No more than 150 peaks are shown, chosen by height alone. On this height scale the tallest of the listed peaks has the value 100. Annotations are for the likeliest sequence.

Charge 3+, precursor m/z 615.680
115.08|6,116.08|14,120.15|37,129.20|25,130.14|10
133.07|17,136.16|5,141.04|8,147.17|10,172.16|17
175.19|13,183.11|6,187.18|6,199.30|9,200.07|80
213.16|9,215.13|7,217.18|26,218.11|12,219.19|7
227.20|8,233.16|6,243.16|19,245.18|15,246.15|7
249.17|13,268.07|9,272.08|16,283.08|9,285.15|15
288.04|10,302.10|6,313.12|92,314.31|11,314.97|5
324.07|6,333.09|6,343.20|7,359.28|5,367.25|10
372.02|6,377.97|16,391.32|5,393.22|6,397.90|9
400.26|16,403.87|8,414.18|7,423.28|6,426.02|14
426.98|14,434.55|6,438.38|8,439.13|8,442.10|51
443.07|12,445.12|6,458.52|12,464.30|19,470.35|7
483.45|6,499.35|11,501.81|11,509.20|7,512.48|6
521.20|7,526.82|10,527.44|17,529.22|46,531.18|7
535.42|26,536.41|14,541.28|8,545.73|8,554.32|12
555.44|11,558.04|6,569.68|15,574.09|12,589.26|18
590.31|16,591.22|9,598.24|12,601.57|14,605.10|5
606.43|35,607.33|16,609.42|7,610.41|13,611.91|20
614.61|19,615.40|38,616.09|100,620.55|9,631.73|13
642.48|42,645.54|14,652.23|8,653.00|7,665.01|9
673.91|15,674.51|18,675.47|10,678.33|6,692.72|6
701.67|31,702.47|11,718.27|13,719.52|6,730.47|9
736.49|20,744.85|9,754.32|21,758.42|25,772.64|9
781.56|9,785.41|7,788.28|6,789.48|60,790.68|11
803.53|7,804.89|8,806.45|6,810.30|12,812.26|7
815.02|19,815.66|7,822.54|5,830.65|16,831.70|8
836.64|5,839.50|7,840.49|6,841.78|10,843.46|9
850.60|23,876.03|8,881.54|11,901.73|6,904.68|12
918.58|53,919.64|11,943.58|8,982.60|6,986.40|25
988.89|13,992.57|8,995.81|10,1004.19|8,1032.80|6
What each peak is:
- y1+ +R, 175.19
- y3+ +FA, 393.22
- y4+ +A, 464.30
- y5+ +A, 535.42
- y6+ +A, 606.43
- y9+ +AGF, 881.54
- b2+ +EP, 227.20
- b5+ +TII, 554.32
- b12++, 620.55
- b4-H2O+, 423.28
- b7-H2O+ or y7-NH3+, 736.49
- y16++ or y8+, 810.30
- imm(F), 120.15
- y6+ iso1, 607.33
Possible sequences:
1. EPTIITVPLAGFAAAFAR [90%]
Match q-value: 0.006

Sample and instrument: The sample was taken from Methylorubrum extorquens PA1. Proteins were proteolysed with trypsin. Tandem mass spectra were obtained on Orbitrap Fusion by means of HCD fragmentation. Fragment m/z values are accurate only to about 0.5.